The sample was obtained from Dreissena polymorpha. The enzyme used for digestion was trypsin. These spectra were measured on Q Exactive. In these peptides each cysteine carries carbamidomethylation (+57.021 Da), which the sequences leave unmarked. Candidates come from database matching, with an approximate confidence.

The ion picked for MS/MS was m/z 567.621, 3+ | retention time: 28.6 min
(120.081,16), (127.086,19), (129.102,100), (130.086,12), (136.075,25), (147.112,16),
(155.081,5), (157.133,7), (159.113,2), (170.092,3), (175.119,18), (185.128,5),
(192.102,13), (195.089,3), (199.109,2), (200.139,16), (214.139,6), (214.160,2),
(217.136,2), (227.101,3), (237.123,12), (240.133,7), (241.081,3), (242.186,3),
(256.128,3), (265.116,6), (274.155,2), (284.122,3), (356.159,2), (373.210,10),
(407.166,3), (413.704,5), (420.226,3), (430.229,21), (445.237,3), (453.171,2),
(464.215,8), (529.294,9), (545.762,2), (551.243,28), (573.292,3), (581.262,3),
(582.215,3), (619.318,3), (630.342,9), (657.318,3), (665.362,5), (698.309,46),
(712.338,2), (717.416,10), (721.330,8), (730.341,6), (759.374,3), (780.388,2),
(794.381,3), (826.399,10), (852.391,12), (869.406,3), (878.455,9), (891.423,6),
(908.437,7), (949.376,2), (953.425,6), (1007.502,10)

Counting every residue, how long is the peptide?
A total of 15 residues.

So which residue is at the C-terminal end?
Lysine, written K.

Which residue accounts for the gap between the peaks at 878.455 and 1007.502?
The spacing of 129.047 matches glutamate (E), whose residue mass is 129.043.

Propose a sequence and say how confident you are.
1. LKEEGHETFTVGPEK, probability 99%

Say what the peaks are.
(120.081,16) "immonium F", (127.086,19) "n/a", (129.102,100) "y1-H2O", (130.086,12) "y1-NH3", (136.075,25) "n/a", (147.112,16) "y1",
(155.081,5) "n/a", (157.133,7) "n/a", (159.113,2) "n/a", (170.092,3) "n/a", (175.119,18) "n/a", (185.128,5) "n/a",
(192.102,13) "n/a", (195.089,3) "n/a", (199.109,2) "n/a", (200.139,16) "n/a", (214.139,6) "n/a", (214.160,2) "n/a",
(217.136,2) "n/a", (227.101,3) "n/a", (237.123,12) "n/a", (240.133,7) "n/a", (241.081,3) "n/a", (242.186,3) "b2",
(256.128,3) "n/a", (265.116,6) "n/a", (274.155,2) "n/a", (284.122,3) "internal GPE", (356.159,2) "n/a", (373.210,10) "y3",
(407.166,3) "n/a", (413.704,5) "n/a", (420.226,3) "n/a", (430.229,21) "y4", (445.237,3) "n/a", (453.171,2) "internal EEGH",
(464.215,8) "n/a", (529.294,9) "y5", (545.762,2) "n/a", (551.243,28) "n/a", (573.292,3) "n/a", (581.262,3) "n/a",
(582.215,3) "n/a", (619.318,3) "n/a", (630.342,9) "y6", (657.318,3) "n/a", (665.362,5) "n/a", (698.309,46) "n/a",
(712.338,2) "n/a", (717.416,10) "n/a", (721.330,8) "y13-H2O++", (730.341,6) "y13++", (759.374,3) "n/a", (780.388,2) "n/a",
(794.381,3) "y14++", (826.399,10) "n/a", (852.391,12) "n/a", (869.406,3) "n/a", (878.455,9) "y8", (891.423,6) "n/a",
(908.437,7) "n/a", (949.376,2) "n/a", (953.425,6) "n/a", (1007.502,10) "y9"

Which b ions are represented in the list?
b2.

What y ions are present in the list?
y1, y3, y4, y5, y6, y8, y9, y13 and y14.

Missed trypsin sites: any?
The sequence shows 1: after K2.

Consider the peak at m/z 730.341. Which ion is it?
m/z 730.341 is due to y13++, that is, the last 13 residues (EEGHETFTVGPEK), charge 2+.